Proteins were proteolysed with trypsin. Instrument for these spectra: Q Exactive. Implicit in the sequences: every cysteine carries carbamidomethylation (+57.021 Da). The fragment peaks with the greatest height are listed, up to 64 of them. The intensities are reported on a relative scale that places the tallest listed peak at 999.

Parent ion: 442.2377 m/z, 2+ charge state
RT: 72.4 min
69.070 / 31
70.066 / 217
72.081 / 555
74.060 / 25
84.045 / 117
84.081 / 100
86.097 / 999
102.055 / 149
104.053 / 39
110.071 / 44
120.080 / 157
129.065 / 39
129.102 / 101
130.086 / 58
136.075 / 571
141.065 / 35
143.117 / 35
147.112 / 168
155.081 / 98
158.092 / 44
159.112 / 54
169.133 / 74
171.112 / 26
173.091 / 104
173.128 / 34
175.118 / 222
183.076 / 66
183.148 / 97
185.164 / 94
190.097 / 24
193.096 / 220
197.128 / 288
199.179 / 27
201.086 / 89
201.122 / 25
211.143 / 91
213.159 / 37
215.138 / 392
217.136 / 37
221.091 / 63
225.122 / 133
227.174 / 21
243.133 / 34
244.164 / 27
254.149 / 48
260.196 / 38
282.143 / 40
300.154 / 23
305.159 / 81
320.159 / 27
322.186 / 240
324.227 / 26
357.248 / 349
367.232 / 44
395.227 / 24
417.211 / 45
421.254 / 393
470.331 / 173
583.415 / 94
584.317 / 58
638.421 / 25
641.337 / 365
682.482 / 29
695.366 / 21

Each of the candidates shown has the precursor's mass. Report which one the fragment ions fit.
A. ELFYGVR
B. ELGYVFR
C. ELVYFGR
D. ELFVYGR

B

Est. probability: 0.99
Fragment ions: 175.118 [y(1)]; 322.186 [y(2)]; 421.254 [y(3)]; 584.317 [y(4)]; 641.337 [y(5)]; 243.133 [b(2)]; 300.154 [b(3)]; 158.092 [y(1)-NH3]; 305.159 [y(2)-NH3]; 225.122 [b(2)-H2O]; 282.143 [b(3)-H2O]; 102.055 [a(1)]; 215.138 [a(2)]; 143.117 [LG-CO internal]; 171.112 [LG internal]; 193.096 [GY-CO internal]; 221.091 [GY internal]; 320.159 [GYV internal]; 72.081 [imm V]; 84.045 [imm E-H2O]; 86.097 [imm L/I]; 120.080 [imm F]; 136.075 [imm Y]
Further peaks fit a co-eluting peptide: EAVILPIK/2 at m/z 441.79, with 147.112 [y(1)]; 201.086 [b(2)]; 260.196 [y(2)]; 357.248 [y(3)]; 470.331 [y(4)]; 583.415 [y(5)]; 682.482 [y(6)]